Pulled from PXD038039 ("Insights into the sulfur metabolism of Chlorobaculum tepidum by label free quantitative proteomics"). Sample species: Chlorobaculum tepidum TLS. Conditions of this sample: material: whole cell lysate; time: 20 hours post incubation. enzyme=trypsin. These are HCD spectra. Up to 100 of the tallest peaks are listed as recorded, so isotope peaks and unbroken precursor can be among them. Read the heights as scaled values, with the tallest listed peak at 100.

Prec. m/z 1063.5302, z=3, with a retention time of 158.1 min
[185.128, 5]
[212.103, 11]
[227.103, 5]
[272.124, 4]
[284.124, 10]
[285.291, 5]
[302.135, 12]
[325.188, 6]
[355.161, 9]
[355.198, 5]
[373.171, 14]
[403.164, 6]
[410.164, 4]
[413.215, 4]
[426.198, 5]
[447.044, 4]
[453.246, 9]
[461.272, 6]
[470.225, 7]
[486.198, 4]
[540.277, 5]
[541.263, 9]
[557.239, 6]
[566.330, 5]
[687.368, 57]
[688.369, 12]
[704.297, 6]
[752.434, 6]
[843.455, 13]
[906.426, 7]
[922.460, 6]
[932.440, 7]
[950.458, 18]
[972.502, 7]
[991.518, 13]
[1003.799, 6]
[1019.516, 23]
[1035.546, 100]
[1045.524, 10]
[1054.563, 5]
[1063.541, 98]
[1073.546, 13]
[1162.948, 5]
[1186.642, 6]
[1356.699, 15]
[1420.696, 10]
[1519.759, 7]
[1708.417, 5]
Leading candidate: ATEAAMEALESPNIQLVSM(ox)ITEGVPEKDAK
Confidence in the match: probable, 90%
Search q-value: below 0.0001 | Source protein: Citrate lyase, subunit2 (CT1088, Q8KDG2) | Species: Chlorobaculum tepidum | Order not fixed by the main ion series: A1-E3, A5-E7, A8-L16, S18-M19, G23-V24, P25-E26, K27-K30
Interpreted peaks: 461.272 = y_4; 687.368 = y_6; 843.455 = y_8; 972.502 = y_9; 1073.546 = y_10; 1186.642 = y_11; 1420.696 = y_13; 1519.759 = y_14; 302.135 = b_3; 373.171 = b_4; 704.297 = b_7; 1356.699 = y_13-CH4SO; 284.124 = b_3-H2O; 355.161 = b_4-H2O; 426.198 = b_5-H2O; 557.239 = b_6-H2O; 272.124 = int(EAA); 325.188 = int(PNI); 355.198 = int(PEK); 403.164 = int(EAAM); 453.246 = int(PNIQ); 470.225 = int(PEKD); 541.263 = int(PEKDA); 566.330 = int(PNIQL); 688.369 = y_6 13C